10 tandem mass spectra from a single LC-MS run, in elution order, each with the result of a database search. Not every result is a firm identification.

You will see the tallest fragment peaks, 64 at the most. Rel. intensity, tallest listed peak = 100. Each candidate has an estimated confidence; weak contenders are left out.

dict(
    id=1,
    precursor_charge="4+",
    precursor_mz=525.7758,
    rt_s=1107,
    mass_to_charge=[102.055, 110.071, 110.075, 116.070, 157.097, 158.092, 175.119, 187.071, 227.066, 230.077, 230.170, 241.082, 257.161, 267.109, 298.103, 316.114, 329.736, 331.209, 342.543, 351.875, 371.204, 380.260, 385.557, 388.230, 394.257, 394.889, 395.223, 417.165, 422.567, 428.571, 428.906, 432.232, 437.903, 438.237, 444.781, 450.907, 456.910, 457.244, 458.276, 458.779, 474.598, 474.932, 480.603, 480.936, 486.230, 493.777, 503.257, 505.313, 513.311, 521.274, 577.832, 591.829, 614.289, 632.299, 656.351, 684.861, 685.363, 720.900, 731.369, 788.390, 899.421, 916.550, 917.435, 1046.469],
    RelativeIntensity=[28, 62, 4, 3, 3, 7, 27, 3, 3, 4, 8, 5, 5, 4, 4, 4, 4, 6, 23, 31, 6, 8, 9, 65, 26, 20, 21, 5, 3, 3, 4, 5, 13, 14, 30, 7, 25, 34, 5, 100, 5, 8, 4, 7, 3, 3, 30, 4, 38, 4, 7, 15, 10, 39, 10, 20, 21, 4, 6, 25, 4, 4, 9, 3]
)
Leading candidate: (+229.16)-AK(+229.16)EEHEEGVEDGGVR as its M+1 isotope
Confidence: high
Lower-ranked matches: none
Peak assignments: 102.06: imm. E; 110.07: imm. H; 157.10: int GV; 158.09: y1-NH3; 175.12: y1; 187.07: int EG; 230.08: int DGG; 230.17: intact tag; 257.16: y2-NH3; 267.11: int EH; 298.10: int EEG-H2O; 316.11: int EEG; 329.74: b2(2+); 331.21: y3; 351.88: b5(3+); 371.20: y4-NH3; 388.23: y4; 394.26: b3(2+); 394.89: b6(3+); 395.22: b6(3+) iso1; 437.90: b7(3+); 438.24: b7(3+) iso1; 456.91: b8(3+); 457.24: b8(3+) iso1; 458.78: b4(2+); 486.23: y5-NH3; 503.26: y5; 591.83: b6(2+); 614.29: y6-H2O; 632.30: y6; 656.35: b7(2+); 684.86: b8(2+); 685.36: b8(2+) iso1; 731.37: y7; 788.39: y8; 899.42: y9-H2O; 916.55: b4; 917.44: y9; 1046.47: y10

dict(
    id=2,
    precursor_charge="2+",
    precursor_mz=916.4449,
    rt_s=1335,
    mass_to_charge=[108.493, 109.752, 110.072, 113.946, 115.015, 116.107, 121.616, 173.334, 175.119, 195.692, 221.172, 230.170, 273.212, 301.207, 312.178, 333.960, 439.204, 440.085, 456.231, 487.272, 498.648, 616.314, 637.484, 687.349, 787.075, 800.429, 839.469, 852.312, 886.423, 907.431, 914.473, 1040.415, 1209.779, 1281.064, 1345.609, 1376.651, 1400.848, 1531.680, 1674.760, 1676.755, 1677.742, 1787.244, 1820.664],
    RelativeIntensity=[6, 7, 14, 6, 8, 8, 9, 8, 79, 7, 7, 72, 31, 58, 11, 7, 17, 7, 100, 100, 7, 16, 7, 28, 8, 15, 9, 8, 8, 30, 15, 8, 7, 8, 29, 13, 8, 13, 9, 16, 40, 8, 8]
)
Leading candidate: (+229.16)-AADEALNATSSN(+0.98)GSHR as its M+1 isotope
Confidence: fairly high
Lower-ranked matches: none
Peak assignments: 110.07: imm. H; 175.12: y1; 230.17: intact tag; 273.21: a1; 301.21: b1; 312.18: y2; 439.20: y4-NH3; 456.23: y4; 487.27: b3; 616.31: b4; 687.35: b5; 800.43: b6; 907.43: precursor-NH3(2+); 914.47: b7

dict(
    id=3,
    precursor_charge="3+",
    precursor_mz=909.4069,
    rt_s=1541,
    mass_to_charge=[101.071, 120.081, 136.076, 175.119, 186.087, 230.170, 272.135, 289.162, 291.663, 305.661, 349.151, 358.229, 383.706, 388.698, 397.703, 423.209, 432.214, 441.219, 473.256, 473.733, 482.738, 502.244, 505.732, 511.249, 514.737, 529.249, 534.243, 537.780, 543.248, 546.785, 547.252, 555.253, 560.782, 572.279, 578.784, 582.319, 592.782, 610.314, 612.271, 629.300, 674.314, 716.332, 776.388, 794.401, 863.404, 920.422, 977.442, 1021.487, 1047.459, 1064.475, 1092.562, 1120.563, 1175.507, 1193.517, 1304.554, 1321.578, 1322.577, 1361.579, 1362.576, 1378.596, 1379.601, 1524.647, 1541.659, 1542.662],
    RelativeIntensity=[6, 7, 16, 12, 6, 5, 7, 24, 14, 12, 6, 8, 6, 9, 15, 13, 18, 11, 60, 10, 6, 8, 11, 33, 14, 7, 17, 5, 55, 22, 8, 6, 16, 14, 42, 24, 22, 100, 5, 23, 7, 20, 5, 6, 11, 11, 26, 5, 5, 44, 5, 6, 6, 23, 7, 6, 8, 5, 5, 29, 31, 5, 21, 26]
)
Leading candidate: (+229.16)-QDHPSSM(+15.99)GVYGQESGGFSGPGENR as its M+1 isotope
Confidence: fairly high
Lower-ranked matches: none
Peak assignments: 101.07: imm. Q; 120.08: imm. F; 136.08: imm. Y; 175.12: y1; 186.09: int GQ; 230.17: intact tag; 272.14: y2-NH3; 289.16: y2; 305.66: b3(2+); 349.15: int YGQ; 358.23: b1; 388.70: b5-H2O(2+); 397.70: b5(2+); 432.21: b6-H2O(2+); 441.22: b6(2+); 473.26: b2; 505.73: b7-H2O(2+); 514.74: b7(2+); 534.24: b8-H2O(2+); 543.25: b8(2+); 555.25: y5-NH3; 572.28: y5; 582.32: a3; 592.78: b9(2+); 610.31: b3; 612.27: y6-NH3; 629.30: y6; 674.31: b10(2+); 716.33: y7; 776.39: b5-H2O; 794.40: b5; 863.40: y8; 920.42: y9; 977.44: y10; 1021.49: b8-CH4SO; 1064.48: y11; 1120.56: b9-CH4SO; 1175.51: y12-H2O; 1193.52: y12; 1304.55: y13-NH3; 1321.58: y13; 1322.58: y13 iso1; 1361.58: y14-NH3; 1362.58: y14-NH3 iso1; 1378.60: y14; 1379.60: y14 iso1; 1524.65: y15-NH3; 1541.66: y15; 1542.66: y15 iso1

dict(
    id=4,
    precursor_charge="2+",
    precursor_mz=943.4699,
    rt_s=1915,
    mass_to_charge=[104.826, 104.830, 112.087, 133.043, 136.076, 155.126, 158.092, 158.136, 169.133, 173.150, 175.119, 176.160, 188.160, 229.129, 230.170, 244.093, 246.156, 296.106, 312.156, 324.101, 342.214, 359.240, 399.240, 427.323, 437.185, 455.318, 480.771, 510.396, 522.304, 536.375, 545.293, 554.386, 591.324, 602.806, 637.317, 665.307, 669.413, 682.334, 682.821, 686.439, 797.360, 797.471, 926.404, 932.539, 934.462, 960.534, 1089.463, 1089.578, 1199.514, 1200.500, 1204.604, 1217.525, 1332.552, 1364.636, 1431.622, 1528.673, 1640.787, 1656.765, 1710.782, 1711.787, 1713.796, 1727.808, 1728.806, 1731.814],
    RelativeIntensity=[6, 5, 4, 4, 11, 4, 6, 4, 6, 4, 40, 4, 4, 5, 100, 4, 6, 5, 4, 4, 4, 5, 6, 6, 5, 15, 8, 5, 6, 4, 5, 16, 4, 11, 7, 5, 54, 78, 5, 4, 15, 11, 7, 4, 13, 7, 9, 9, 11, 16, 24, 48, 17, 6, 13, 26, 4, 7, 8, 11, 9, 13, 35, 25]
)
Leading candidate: K(+229.16)PVDQYEDC(+57.02)YLAR
Confidence: fairly high
Lower-ranked matches: none
Peak assignments: 112.09: imm. R-NH3; 133.04: imm. C(cam); 136.08: imm. Y; 158.09: y1-NH3; 175.12: y1; 229.13: y2-NH3; 230.17: intact tag; 244.09: int DQ; 246.16: y2; 296.11: int C(+57.02)Y-CO; 312.16: int PVD; 324.10: int C(+57.02)Y; 342.21: y3-NH3; 359.24: y3; 427.32: a2; 437.19: int C(+57.02)YL; 455.32: b2; 480.77: b6(2+); 522.30: y4; 536.38: b3-H2O; 545.29: b7(2+); 554.39: b3; 602.81: b8(2+); 665.31: y5-NH3; 669.41: b4; 682.33: y5; 682.82: b9(2+); 797.36: y6; 797.47: b5; 926.40: y7; 932.54: a6; 934.46: precursor-H2O(2+); 960.53: b6; 1089.46: y8; 1089.58: b7; 1199.51: y9-H2O; 1200.50: y9-NH3; 1204.60: b8; 1217.53: y9; 1332.55: y10; 1364.64: b9; 1431.62: y11; 1528.67: y12; 1640.79: b11

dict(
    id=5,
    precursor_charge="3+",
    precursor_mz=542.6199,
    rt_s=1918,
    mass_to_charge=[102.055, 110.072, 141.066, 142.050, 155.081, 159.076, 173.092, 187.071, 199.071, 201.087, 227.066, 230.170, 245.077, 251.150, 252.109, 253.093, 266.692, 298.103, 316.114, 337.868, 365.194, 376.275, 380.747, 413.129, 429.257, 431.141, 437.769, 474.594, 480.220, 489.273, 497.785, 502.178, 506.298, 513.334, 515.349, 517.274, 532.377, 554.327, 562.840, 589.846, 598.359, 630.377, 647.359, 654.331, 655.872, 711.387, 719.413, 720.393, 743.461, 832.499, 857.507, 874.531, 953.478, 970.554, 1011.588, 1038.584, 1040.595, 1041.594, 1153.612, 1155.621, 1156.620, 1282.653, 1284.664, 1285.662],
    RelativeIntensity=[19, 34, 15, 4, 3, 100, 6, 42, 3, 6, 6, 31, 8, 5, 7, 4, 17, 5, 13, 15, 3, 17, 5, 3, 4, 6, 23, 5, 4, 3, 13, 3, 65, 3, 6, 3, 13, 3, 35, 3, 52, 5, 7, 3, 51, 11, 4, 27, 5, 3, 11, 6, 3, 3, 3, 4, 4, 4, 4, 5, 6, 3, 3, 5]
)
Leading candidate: DAEDALHNLDRK(+229.16)
Confidence: high
Lower-ranked matches: none
Peak assignments: 102.06: imm. E; 110.07: imm. H; 159.08: a2; 173.09: int AE-CO; 187.07: b2; 201.09: int AE; 227.07: int ED-H2O; 230.17: intact tag; 245.08: int ED; 251.15: int LH; 252.11: int HN; 266.69: y2(2+); 298.10: b3-H2O; 316.11: b3; 365.19: int LHN; 376.28: y1; 380.75: y4(2+); 413.13: b4-H2O; 429.26: y5-NH3(2+); 431.14: b4; 437.77: y5(2+); 480.22: int HNLD; 497.79: y6-NH3(2+); 502.18: b5; 506.30: y6(2+); 515.35: y2-NH3; 532.38: y2; 554.33: y7-NH3(2+); 562.84: y7(2+); 589.85: y8-NH3(2+); 598.36: y8(2+); 630.38: y3-NH3; 647.36: y9-NH3(2+); 655.87: y9(2+); 711.39: y10-H2O(2+); 720.39: y10(2+); 743.46: y4-NH3; 857.51: y5-NH3; 874.53: y5; 1011.59: y6

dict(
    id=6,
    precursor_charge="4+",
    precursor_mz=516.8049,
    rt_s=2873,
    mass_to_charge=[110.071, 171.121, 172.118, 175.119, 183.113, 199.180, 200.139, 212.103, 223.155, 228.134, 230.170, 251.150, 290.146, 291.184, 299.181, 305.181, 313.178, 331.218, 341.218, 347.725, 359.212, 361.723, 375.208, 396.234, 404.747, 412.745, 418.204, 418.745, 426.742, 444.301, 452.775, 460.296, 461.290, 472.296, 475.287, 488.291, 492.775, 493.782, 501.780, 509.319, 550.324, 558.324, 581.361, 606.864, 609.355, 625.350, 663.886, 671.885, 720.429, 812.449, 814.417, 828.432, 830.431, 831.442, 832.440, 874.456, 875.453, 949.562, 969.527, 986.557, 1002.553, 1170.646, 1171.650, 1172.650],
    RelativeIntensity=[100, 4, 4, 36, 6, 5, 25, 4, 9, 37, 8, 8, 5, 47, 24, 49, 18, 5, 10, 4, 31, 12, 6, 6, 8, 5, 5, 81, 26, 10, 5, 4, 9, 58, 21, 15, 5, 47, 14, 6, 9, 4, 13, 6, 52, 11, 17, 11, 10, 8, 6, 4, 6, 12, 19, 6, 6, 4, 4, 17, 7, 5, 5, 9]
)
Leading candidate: (+229.16)-ELHINLIP(+15.99)NK(+229.16)QDR
Confidence: very low
Lower-ranked matches: (+229.16)-ELH(+15.99)INLIPNK(+229.16)QDR (very low)
Peak assignments for the leading candidate: 110.07: imm. H; 175.12: y1; 200.14: int IN-CO; 223.16: int LH-CO; 228.13: int IN; 230.17: intact tag; 251.15: int LH; 290.15: y2; 305.18: b3(2+); 331.22: a1; 341.22: int INL; 359.21: b1; 361.72: b4(2+); 418.20: y3; 418.75: b5(2+); 444.30: a2; 472.30: b2; 475.29: b6(2+); 492.78: y6-H2O(2+); 501.78: y6(2+); 558.32: y7(2+); 581.36: a3; 609.36: b3; 671.89: y9(2+); 949.56: b6; 1002.55: y6

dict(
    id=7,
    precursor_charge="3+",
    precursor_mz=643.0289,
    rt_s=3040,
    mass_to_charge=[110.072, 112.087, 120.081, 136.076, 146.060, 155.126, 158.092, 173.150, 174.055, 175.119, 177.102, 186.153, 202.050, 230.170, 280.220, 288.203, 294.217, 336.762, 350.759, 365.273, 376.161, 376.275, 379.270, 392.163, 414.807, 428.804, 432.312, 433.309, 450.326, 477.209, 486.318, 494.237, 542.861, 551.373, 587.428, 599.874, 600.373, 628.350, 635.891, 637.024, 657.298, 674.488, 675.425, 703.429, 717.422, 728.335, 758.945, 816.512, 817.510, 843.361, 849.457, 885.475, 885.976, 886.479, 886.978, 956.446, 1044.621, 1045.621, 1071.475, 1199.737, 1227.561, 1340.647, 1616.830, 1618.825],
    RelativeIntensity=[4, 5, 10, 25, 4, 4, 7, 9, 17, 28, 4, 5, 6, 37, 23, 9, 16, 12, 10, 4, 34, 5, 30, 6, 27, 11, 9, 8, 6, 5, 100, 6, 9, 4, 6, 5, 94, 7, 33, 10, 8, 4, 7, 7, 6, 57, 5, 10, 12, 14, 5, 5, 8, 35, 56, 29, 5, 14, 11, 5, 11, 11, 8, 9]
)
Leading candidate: (+229.16)-K(+229.16)LGVDLDAYTW(+31.99)R
Confidence: fairly high
Lower-ranked matches: none
Peak assignments: 112.09: imm. R-NH3; 136.08: imm. Y; 158.09: y1-NH3; 175.12: y1; 230.17: intact tag; 294.22: b1(2+); 350.76: b2(2+); 376.16: y2-NH3; 379.27: b3(2+); 428.80: b4(2+); 477.21: y3-NH3; 486.32: b5(2+); 494.24: y3; 542.86: b6(2+); 587.43: b1; 600.37: b7(2+); 635.89: b8(2+); 637.02: precursor-H2O(3+); 657.30: y4; 717.42: b9(2+); 728.34: y5; 758.95: b10-H2O(2+); 843.36: y6; 956.45: y7; 1071.48: y8; 1199.74: b7; 1227.56: y10; 1340.65: y11

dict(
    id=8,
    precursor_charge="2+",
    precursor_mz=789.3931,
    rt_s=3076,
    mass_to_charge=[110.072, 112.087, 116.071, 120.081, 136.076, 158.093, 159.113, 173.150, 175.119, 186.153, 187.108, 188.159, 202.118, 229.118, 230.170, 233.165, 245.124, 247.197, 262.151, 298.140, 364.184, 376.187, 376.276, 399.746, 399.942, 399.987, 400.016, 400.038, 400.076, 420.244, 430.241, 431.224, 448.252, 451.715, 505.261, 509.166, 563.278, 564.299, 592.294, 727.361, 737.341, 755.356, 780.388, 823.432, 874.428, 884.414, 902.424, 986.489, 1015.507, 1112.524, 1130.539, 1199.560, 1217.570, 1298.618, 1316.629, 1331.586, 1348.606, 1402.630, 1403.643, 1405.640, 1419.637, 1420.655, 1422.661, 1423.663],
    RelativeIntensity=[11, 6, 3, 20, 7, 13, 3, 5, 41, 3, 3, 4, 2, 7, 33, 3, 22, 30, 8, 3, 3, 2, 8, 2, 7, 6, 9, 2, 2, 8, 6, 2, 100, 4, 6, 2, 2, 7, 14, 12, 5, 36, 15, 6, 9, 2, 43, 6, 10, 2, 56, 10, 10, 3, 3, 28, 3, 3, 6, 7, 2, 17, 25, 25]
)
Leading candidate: (+229.16)-W(+31.99)GSYFIDSVSR
Confidence: fairly high
Lower-ranked matches: none
Peak assignments: 112.09: imm. R-NH3; 120.08: imm. F; 136.08: imm. Y; 158.09: y1-NH3; 159.11: int SV-CO; 175.12: y1; 187.11: int SV; 229.12: int ID; 230.17: intact tag; 245.12: y2-NH3; 262.15: y2; 376.19: int FID; 420.24: a1; 430.24: y4-H2O; 431.22: y4-NH3; 448.25: y4; 505.26: b2; 563.28: y5; 564.30: a3; 592.29: b3; 727.36: a4; 737.34: b4-H2O; 755.36: b4; 780.39: precursor-H2O(2+); 823.43: y7; 874.43: a5; 884.41: b5-H2O; 902.42: b5; 986.49: y8; 1015.51: b6; 1112.52: b7-H2O; 1130.54: b7; 1199.56: b8-H2O; 1217.57: b8; 1298.62: b9-H2O; 1316.63: b9

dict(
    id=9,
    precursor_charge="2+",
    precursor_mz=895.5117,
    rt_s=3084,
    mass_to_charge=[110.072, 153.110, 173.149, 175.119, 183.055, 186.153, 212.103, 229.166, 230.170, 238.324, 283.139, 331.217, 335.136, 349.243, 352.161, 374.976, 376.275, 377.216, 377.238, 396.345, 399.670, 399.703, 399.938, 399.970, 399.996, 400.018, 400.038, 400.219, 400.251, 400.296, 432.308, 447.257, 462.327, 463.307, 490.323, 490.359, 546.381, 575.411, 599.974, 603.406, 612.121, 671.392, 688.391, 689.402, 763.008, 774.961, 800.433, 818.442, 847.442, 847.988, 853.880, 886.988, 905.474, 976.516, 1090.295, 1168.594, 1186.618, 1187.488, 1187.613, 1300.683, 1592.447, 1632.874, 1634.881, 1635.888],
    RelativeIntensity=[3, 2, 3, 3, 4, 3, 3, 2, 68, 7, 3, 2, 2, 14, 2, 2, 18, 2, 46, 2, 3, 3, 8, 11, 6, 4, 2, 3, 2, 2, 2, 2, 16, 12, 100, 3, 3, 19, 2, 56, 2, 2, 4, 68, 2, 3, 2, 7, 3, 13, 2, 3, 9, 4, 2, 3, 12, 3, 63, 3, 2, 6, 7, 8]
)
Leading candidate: (+229.16)-FLIPNASQ(+0.98)PESK(+229.16)
Confidence: high
Lower-ranked matches: none
Peak assignments: 212.10: int PN; 230.17: intact tag; 283.14: int PNA; 349.24: a1; 376.28: y1; 377.24: b1; 462.33: a2; 463.31: y2; 490.32: b2; 575.41: a3; 603.41: b3; 671.39: y4-H2O; 689.40: y4; 800.43: y5-H2O; 818.44: y5; 886.99: precursor-NH3(2+); 905.47: y6; 976.52: y7; 1187.61: y9; 1300.68: y10

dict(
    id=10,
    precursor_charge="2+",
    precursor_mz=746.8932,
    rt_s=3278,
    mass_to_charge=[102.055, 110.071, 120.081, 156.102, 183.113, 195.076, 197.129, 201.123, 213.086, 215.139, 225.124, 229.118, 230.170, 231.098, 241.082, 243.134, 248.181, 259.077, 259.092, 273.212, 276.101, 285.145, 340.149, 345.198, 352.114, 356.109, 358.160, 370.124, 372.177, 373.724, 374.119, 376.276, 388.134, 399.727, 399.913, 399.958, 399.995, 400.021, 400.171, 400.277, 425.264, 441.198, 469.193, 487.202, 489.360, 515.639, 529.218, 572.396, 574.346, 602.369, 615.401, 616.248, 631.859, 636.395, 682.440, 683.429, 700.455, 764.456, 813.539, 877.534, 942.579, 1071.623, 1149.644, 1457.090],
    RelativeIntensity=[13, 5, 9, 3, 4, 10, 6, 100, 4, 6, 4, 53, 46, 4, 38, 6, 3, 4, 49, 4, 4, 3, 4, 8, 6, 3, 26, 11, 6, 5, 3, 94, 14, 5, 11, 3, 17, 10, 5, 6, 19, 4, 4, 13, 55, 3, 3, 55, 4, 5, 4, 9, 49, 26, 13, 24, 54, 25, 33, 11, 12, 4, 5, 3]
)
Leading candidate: DLEEEIQM(+15.99)LK(+229.16)
Confidence: high
Lower-ranked matches: none
Peak assignments: 102.06: imm. E; 201.12: a2; 229.12: b2; 230.17: intact tag; 340.15: b3-H2O; 358.16: b3; 370.12: int EEE-H2O; 372.18: int LEE; 376.28: y1; 388.13: int EEE; 469.19: b4-H2O; 487.20: b4; 489.36: y2; 572.40: y3-CH4SO; 616.25: b5; 636.40: y3; 700.46: y4-CH4SO; 764.46: y4; 813.54: y5-CH4SO; 877.53: y5; 942.58: y6-CH4SO; 1071.62: y7-CH4SO

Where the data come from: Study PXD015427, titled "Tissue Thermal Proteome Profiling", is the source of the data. Sample from Rattus norvegicus. Proteolytic enzyme: trypsin. The instrument was Q Exactive, and the fragmentation method was HCD.